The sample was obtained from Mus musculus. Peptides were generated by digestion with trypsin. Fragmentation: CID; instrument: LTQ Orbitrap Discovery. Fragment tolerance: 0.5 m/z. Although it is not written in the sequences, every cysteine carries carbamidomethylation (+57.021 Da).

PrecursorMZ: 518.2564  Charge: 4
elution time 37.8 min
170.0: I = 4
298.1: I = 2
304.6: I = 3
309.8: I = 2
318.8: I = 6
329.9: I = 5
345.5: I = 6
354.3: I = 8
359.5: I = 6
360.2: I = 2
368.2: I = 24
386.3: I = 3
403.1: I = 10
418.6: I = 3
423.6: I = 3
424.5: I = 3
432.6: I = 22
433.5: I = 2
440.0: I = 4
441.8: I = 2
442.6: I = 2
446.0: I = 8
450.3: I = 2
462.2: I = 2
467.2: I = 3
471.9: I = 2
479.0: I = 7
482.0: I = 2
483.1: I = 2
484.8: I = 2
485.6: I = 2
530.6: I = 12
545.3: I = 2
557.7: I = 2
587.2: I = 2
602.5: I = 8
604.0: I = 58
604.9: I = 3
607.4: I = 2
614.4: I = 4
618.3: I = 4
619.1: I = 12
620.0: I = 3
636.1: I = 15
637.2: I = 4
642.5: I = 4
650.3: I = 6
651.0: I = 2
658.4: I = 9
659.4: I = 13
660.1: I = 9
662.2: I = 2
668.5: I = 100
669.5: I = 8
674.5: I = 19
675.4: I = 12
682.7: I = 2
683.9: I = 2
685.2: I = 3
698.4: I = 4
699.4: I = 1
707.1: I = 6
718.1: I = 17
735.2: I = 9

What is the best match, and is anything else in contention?
QHPCLVEFCKLPEQER
Confidence: high, 99%

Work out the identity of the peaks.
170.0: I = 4 ?
298.1: I = 2 ?
304.6: I = 3 ?
309.8: I = 2 ?
318.8: I = 6 ?
329.9: I = 5 ?
345.5: I = 6 ?
354.3: I = 8 ?
359.5: I = 6 ?
360.2: I = 2 ?
368.2: I = 24 b6^2+
386.3: I = 3 ?
403.1: I = 10 y9^3+
418.6: I = 3 ?
423.6: I = 3 ?
424.5: I = 3 ?
432.6: I = 22 b7^2+
433.5: I = 2 ?
440.0: I = 4 ?
441.8: I = 2 ?
442.6: I = 2 ?
446.0: I = 8 ?
450.3: I = 2 ?
462.2: I = 2 ?
467.2: I = 3 ?
471.9: I = 2 ?
479.0: I = 7 ?
482.0: I = 2 ?
483.1: I = 2 ?
484.8: I = 2 ?
485.6: I = 2 ?
530.6: I = 12 y8^2+
545.3: I = 2 ?
557.7: I = 2 ?
587.2: I = 2 ?
602.5: I = 8 ?
604.0: I = 58 y9^2+
604.9: I = 3 ?
607.4: I = 2 ?
614.4: I = 4 ?
618.3: I = 4 b5-H2O
619.1: I = 12 b5-NH3
620.0: I = 3 b5-NH3 iso1
636.1: I = 15 b5
637.2: I = 4 b5 iso1
642.5: I = 4 ?
650.3: I = 6 b10^2+
651.0: I = 2 ?
658.4: I = 9 y5
659.4: I = 13 y10-H2O^2+
660.1: I = 9 ?
662.2: I = 2 ?
668.5: I = 100 y10^2+
669.5: I = 8 ?
674.5: I = 19 ?
675.4: I = 12 ?
682.7: I = 2 ?
683.9: I = 2 ?
685.2: I = 3 ?
698.4: I = 4 ?
699.4: I = 1 ?
707.1: I = 6 ?
718.1: I = 17 y11^2+
735.2: I = 9 b6

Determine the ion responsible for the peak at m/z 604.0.
m/z 604.0 is labelled y9^2+, which refers to the last 9 residues (FCKLPEQER), charge 2+.

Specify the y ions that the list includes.
y5, y8, y9, y10 and y11.